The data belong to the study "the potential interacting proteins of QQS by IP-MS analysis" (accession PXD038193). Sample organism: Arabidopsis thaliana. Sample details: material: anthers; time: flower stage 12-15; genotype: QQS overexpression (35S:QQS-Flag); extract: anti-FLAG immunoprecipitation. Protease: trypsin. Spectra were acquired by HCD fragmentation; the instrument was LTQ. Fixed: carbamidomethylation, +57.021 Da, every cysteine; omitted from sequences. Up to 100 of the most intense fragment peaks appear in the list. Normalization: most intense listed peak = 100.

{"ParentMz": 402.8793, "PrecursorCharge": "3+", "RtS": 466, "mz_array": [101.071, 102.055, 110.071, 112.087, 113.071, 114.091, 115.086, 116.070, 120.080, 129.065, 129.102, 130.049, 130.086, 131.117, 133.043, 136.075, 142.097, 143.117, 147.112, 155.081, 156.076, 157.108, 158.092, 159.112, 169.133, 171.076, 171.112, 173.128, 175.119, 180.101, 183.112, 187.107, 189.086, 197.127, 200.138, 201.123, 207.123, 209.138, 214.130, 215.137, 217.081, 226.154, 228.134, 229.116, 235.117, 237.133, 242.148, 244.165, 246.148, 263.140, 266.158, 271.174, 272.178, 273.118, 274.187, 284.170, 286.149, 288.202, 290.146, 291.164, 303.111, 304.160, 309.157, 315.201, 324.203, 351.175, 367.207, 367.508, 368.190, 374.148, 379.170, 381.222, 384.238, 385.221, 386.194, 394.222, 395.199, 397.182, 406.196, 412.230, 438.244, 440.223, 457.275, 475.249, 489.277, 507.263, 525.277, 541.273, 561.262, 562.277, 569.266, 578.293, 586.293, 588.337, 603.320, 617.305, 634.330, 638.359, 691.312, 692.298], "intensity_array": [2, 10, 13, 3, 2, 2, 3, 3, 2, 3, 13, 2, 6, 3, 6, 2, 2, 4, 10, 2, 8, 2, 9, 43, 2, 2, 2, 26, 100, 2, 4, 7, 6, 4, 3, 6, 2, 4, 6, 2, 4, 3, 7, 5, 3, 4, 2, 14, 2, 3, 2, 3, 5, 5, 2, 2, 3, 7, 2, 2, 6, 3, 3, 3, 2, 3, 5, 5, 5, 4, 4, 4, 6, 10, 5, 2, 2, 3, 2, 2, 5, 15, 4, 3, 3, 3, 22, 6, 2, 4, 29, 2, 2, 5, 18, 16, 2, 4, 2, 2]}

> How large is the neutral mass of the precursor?
1205.616 Da = 3 × (m/z − 1.00728).

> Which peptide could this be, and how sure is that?
RGPEEISGPHK [near certain, 99%]

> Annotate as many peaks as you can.
- y1, 147.112
- y2, 284.170
- y3, 381.222
- y4, 438.244
- y5, 525.277
- y5++, 263.140
- y6, 638.359
- b2, 214.130
- b4, 440.223
- b5, 569.266
- y1-H2O, 129.102
- y1-NH3, 130.086
- y2-H2O, 266.158
- y5-H2O, 507.263
- a4, 412.230
- a5, 541.273
- E immonium, 102.055
- H immonium, 110.071
- R-NH3 immonium, 112.087

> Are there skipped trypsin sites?
1 missed, following R1.

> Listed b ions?
b2, b4 and b5.